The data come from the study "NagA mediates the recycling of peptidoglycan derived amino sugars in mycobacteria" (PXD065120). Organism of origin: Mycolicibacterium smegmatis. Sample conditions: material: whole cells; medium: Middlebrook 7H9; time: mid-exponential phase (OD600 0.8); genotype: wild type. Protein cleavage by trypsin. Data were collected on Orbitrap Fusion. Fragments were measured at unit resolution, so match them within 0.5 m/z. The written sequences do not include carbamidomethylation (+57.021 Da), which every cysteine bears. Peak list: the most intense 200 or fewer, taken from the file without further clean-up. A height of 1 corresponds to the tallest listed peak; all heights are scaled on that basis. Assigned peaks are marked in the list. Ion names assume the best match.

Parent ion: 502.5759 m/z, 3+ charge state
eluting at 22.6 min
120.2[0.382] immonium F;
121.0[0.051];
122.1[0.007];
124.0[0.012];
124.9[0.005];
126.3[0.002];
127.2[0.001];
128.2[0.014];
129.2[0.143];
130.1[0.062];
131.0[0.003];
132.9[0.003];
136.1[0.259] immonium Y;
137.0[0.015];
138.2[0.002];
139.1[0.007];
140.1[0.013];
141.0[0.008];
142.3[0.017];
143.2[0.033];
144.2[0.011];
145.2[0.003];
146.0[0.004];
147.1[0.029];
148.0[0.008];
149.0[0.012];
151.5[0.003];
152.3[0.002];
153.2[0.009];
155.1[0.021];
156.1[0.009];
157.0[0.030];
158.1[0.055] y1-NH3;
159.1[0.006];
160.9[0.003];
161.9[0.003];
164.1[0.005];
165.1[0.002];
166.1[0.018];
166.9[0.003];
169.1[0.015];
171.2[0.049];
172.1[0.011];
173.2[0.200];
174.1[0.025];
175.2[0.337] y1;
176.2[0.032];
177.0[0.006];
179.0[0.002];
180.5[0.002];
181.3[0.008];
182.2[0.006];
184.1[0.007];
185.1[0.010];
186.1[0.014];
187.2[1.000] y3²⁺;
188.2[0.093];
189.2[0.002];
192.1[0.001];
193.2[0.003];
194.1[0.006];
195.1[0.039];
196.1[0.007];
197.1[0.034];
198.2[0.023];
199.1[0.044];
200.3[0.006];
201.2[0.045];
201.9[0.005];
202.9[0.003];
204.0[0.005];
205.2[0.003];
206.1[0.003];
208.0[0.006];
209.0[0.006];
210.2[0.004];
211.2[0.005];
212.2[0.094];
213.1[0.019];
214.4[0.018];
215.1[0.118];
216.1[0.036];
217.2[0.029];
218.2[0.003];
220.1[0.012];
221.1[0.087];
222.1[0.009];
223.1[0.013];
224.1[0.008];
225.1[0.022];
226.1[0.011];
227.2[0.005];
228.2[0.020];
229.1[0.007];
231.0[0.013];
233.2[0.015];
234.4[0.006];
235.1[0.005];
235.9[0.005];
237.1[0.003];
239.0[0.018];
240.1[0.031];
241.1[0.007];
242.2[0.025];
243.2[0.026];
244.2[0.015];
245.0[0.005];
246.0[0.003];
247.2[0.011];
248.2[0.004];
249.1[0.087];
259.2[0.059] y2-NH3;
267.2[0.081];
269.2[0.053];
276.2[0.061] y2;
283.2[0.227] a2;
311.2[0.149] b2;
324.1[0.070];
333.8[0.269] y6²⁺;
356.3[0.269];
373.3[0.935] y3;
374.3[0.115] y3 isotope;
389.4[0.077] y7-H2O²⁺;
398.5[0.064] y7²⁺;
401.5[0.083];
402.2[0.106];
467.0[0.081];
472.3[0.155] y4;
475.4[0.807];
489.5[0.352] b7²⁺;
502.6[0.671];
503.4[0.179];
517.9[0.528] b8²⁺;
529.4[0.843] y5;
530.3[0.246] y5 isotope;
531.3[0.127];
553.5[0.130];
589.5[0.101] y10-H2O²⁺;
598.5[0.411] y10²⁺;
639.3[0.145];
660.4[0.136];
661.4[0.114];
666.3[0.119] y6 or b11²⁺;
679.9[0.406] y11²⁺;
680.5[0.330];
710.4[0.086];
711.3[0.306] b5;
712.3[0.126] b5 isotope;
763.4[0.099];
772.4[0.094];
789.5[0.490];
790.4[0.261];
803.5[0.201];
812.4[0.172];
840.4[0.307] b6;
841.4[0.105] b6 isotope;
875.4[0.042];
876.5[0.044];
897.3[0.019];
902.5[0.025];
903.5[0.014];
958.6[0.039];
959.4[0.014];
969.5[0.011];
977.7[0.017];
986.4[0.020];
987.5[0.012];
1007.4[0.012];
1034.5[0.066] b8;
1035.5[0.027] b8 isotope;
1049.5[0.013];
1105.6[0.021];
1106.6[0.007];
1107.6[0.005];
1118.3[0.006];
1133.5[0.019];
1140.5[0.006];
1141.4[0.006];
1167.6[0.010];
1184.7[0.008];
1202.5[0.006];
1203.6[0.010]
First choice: FYERDEHGVPTR (0.99)
PTMs: none | Molecular formula: C66H96N20O21 | Precursor error: -0.0 ppm | Explained intensity: 53% | Bond coverage: 9 of 11 | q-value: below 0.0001 | Protein's organism: Mycolicibacterium smegmatis | Measured neutral mass: 1504.706 Da